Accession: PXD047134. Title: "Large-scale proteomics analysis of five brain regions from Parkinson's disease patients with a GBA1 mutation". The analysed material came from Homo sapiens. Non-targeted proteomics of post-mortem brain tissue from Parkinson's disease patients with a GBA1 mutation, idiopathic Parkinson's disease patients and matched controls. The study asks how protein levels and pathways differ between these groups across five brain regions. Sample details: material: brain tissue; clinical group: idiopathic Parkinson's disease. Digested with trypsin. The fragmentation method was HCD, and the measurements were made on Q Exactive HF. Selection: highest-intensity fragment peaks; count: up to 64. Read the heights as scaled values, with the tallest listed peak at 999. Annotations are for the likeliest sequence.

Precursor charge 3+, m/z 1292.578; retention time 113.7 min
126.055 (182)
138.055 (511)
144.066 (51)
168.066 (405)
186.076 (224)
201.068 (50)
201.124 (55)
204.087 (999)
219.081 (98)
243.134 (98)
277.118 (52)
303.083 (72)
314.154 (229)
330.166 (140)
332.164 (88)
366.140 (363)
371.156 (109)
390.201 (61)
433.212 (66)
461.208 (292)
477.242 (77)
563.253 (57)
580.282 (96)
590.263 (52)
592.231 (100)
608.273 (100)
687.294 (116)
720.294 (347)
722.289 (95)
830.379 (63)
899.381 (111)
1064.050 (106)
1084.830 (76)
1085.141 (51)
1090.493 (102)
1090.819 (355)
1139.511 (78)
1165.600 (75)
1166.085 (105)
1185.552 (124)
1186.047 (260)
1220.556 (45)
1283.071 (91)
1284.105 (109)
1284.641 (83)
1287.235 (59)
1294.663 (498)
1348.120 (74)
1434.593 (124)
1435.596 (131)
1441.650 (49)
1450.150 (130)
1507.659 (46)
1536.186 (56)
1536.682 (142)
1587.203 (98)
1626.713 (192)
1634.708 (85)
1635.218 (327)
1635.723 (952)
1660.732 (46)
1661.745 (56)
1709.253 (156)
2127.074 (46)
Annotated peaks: 592.231 [y4+], 720.294 [y5+], 1434.593 [y12+], 830.379 [y14++], 1185.552 [y22++], 1634.708 [y31++], 219.081 [b2+], 332.164 [b3+], 461.208 [b4+], 608.273 [b5+], 1283.071 [y24-NH3++], 201.068 [b2-H2O+], 314.154 [b3-H2O+], 590.263 [b5-H2O+], 433.212 [a4+], 580.282 [a5+], 1186.047 [y22++ isotope], 1435.596 [y12+ isotope]
Call: MSLEFPTGDSTQPN[Deamidated]GGLSHTGTPKPSGVQMDQPC[Carbamidomethyl]C[Carbamidomethyl]R [very likely, 85%]
Elemental formula: C159H251N47O58S4
Calculated mass: 3874.7019 Da
Bonds covered: 9 of 35
Order not fixed by the main ion series: M1-S2, P6-N14, G15-T22, P23-K24, P25-D31, P33-R36